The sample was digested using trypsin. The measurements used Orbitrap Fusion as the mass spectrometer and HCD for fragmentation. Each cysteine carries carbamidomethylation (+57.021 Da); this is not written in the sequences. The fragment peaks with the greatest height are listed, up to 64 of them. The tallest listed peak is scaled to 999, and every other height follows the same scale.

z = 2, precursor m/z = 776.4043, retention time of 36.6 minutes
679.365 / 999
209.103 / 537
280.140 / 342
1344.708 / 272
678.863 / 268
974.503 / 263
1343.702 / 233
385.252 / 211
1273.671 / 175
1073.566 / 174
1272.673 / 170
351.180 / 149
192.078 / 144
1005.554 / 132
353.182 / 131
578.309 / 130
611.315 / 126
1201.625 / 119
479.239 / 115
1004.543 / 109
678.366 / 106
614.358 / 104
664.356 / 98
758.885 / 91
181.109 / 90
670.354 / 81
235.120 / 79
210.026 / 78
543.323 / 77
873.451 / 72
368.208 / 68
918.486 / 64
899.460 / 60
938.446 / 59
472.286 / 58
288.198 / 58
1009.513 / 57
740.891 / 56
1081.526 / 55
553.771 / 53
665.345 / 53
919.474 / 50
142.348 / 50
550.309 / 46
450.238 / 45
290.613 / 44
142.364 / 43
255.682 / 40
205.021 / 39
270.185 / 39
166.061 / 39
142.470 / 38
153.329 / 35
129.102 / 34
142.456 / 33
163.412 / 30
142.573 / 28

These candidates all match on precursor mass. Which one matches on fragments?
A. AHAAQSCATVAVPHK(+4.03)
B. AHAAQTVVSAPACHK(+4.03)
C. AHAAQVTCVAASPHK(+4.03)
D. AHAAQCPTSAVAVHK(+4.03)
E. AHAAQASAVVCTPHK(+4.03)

C, sequence AHAAQVTCVAASPHK(+4.03). Matched b and y ions: 11 for A, 12 for B, 19 for C, 10 for D and 11 for E.

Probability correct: 99%
What each peak is: 181.109 (a2+), 209.103 (b2+), 235.120 (internal PH), 270.185 (y2-H2O+), 280.140 (b3+), 288.198 (y2+), 351.180 (b4+), 385.252 (y3+), 472.286 (y4+), 479.239 (b5+), 543.323 (y5+), 550.309 (a6+), 578.309 (b6+), 614.358 (y6+), 679.365 (b7+), 740.891 (y14++), 873.451 (y8+), 938.446 (b9+), 974.503 (y9+), 1073.566 (y10+), 1201.625 (y11+), 1272.673 (y12+), 1273.671 (y12+ iso1), 1343.702 (y13+), 1344.708 (y13+ iso1)